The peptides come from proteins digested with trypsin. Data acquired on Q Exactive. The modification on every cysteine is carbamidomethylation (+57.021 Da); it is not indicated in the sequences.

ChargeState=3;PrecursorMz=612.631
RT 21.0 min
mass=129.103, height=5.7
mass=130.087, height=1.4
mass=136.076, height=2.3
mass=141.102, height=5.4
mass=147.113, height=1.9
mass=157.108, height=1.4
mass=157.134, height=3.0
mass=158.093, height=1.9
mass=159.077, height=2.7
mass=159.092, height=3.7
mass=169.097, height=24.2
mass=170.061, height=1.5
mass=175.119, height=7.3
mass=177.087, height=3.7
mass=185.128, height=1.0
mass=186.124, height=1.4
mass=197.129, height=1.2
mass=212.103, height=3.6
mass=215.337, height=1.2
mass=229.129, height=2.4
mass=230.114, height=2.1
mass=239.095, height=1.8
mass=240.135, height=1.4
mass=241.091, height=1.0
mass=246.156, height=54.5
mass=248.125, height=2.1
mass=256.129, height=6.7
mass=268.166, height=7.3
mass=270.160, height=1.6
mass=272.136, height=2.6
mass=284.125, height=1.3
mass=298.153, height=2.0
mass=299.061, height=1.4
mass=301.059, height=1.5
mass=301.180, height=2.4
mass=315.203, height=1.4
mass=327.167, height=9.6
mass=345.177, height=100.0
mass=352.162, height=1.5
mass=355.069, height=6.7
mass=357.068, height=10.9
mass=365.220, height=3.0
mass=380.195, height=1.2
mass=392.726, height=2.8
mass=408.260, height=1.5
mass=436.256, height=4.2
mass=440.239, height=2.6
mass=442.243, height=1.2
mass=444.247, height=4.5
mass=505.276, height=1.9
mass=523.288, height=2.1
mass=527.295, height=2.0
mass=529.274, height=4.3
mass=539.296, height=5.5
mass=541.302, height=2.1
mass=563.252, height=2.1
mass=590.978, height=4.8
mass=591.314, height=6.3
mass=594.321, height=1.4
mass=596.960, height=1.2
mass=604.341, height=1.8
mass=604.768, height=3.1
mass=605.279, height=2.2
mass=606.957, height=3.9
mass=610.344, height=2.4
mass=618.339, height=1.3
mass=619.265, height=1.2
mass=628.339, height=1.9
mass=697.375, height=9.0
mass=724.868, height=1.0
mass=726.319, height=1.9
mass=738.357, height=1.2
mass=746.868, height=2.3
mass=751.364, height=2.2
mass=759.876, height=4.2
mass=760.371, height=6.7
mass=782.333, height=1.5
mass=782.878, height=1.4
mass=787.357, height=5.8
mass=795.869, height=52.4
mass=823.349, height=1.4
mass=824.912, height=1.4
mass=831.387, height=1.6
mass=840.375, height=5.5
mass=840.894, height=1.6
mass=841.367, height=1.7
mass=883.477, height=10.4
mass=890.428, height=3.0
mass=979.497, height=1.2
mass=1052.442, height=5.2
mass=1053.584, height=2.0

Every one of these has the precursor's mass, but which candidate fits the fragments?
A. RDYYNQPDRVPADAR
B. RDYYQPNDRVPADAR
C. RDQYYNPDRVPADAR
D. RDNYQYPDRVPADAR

Answer: C, RDQYYNPDRVPADAR.

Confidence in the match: near certain, 99%
Interpreted peaks: Y immonium 136.08, y1-H2O 157.11, y1-NH3 158.09, y1 175.12, y2-NH3 229.13, y2 246.16, int(VPA) 268.17, b2 272.14, int(PAD) 284.13, y7++ 392.73, y5 529.27, b4 563.25, b9++ 604.77, prec-NH3+++ 606.96, y6 628.34, b5 726.32, b12++ 738.36, y13++ 782.88, b13-NH3++ 787.36, b13++ 795.87, b14++ 831.39, b6 840.38, y9-NH3 979.50, b8 1052.44
Likely also present: ATGLSVSAVHQR (2+, m/z 613.34): b3 230.11, y3 440.24, y5 610.34, y6 697.38, y8 883.48, y10 1053.58